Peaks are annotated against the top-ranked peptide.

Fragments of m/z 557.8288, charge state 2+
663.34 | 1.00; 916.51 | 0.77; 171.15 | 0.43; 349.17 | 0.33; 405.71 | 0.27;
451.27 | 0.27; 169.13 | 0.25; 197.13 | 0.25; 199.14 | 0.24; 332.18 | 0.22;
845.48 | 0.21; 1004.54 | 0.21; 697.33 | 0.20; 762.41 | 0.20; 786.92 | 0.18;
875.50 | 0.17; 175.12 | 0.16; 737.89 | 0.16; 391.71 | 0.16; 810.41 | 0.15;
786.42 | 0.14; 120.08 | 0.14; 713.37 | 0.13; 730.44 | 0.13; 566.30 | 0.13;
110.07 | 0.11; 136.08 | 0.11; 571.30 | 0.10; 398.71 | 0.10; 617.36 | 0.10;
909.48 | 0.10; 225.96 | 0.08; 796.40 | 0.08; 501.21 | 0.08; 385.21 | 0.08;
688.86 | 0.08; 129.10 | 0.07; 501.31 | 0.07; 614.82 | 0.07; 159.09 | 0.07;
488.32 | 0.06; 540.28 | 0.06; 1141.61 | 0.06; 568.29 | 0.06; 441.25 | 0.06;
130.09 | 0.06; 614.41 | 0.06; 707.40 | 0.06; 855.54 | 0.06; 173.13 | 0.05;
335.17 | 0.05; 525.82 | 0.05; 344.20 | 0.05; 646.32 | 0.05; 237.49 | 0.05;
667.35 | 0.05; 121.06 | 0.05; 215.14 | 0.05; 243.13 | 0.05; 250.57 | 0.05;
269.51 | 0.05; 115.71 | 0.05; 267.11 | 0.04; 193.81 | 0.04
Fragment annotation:
y1 175.12
y4 488.32
y5 617.36
y6 730.44
y7 845.48
y8 916.51
b2 199.14
b4 385.21
a2 171.15
Best match: VVADLESIIR [99%]
Mods: none
Chemical formula: C49H87N13O16
Calculated mass: 1113.6394 Da
Error: +3.3 ppm
Matched intensity: 24%
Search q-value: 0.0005
Order not fixed by the main ion series: S7-I9
Likely co-fragmented peptide: VPVFSHEIVPDYLR/3 at m/z 557.64, with b2 197.13, y3 451.27, y4 566.30, y5 663.34, b6 667.35, y6 762.41, b7 796.40, y7 875.50, b8 909.48, y8 1004.54

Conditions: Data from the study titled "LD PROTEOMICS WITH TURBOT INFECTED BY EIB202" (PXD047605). Sample from Scophthalmus maximus. Experimental condition: material: liver lipid droplets; time: 48 hours post-injection; treatment: PBS injection (control). The protease here was trypsin. Run on Q Exactive HF, fragmented with HCD.